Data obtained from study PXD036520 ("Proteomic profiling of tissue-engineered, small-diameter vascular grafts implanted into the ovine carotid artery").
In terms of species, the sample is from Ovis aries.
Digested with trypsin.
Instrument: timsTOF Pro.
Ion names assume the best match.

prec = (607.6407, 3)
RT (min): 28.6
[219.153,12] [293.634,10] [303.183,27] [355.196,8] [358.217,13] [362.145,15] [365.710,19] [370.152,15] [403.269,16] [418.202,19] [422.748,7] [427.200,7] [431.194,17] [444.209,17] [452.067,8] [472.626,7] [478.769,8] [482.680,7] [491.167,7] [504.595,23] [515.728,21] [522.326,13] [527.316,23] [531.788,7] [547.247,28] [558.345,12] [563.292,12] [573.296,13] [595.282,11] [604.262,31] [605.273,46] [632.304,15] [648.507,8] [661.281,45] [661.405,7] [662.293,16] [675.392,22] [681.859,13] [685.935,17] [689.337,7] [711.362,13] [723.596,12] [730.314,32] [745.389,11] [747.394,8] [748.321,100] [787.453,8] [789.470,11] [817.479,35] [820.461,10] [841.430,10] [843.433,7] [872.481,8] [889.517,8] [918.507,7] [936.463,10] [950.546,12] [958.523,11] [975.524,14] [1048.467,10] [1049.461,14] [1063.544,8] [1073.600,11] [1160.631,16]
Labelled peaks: 293.634 y6-H2O++ | 303.183 y3 | 418.202 y4 | 478.769 b10-H2O++ | 515.728 y12-H2O++ | 527.316 b5 | 547.247 y5 | 604.262 y6 | 661.281 y7 | 730.314 y8-H2O | 748.321 y8 | 1048.467 y12 | 1073.600 b11 | 1160.631 b12
Candidates, best first:
- DKGILFVGSGVSGGEDGAR: good, 90%
Theoretical neutral mass: 1819.9064 Da
Mass error: -3.4 ppm
Intensity explained: 37%
Backbone bonds with an ion: 8 of 18
Observed mass: 1819.900 Da
Stretches of unproven order: D1-L5, F6-V7, G8-V11, G17-R19